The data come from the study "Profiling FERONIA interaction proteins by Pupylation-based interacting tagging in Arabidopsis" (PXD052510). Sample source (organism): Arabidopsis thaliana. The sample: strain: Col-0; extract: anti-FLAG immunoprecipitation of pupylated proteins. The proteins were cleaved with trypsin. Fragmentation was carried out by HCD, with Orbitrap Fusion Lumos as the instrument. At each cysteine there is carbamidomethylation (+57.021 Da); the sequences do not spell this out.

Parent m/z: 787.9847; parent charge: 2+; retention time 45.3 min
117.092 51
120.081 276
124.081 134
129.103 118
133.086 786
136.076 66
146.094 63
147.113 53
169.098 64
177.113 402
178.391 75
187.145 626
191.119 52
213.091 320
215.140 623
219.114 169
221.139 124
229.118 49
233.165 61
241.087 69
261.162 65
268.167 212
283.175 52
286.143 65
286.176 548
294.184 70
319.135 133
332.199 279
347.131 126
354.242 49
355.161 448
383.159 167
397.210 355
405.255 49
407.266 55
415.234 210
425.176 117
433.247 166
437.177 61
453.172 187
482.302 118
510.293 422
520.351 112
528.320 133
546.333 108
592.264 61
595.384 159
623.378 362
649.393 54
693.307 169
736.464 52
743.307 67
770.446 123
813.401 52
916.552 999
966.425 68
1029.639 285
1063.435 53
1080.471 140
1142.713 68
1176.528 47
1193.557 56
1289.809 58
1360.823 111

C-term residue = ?
Lysine, i.e. K.

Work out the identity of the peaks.
147.113 = y1 +K | 294.184 = y2 +F | 407.266 = y3 +L | 520.351 = y4 +L | 649.393 = y5 +E | 916.552 = y8 +PAV | 1029.639 = y9 +I | 1142.713 = y10 +L | 1289.809 = y11 +F | 1360.823 = y12 +A | 215.140 = b2 +TL | 286.176 = b3 +A | 433.247 = b4 +F | 546.333 = b5 +L | 129.103 = y1-H2O | 268.167 = b3-H2O | 415.234 = b4-H2O | 528.320 = b5-H2O | 187.145 = a2 | 169.098 = int PA | 191.119 = int AF-CO | 219.114 = int AF | 229.118 = int VE | 233.165 = int FL-CO | 261.162 = int FL | 332.199 = int LAF | 397.210 = int PAVE | 510.293 = int PAVEL | 623.378 = int PAVELL | 120.081 = immonium F

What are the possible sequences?
* TLAFLIPAVELLFK, near certain, 99%

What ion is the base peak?
The peak at m/z 916.552 belongs to y8, i.e. the last 8 residues (PAVELLFK), charge 1+.

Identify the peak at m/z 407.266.
The ion y3 gives the peak at m/z 407.266; it corresponds to the last 3 residues (LFK), charge 1+.